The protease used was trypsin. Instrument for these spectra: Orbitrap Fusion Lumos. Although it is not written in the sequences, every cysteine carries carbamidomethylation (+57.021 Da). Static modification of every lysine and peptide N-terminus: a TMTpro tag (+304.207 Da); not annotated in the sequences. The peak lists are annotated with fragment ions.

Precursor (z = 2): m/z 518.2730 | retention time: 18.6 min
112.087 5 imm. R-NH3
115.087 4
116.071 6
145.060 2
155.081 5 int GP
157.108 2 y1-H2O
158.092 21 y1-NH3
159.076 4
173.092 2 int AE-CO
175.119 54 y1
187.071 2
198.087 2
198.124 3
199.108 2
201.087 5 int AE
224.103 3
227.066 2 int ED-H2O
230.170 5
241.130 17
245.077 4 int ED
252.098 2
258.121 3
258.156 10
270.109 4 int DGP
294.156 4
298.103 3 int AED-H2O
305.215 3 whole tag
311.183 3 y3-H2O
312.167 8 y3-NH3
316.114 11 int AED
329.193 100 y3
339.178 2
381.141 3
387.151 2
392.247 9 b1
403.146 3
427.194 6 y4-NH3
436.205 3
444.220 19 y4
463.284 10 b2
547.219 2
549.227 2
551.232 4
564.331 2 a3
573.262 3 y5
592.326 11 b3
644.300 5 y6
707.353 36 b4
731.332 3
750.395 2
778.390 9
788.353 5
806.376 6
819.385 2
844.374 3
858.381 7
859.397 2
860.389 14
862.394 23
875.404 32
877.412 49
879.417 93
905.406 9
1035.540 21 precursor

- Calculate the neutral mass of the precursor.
  1034.531 Da, obtained as 2 × (m/z − 1.00728).

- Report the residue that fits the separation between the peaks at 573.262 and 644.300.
  Between the peaks lies a gap of 71.038, matching alanine (A), for which the residue mass is 71.037.

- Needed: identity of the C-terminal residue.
  Arginine [R].

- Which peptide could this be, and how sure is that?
  SAEDGPR
Est. probability: 98%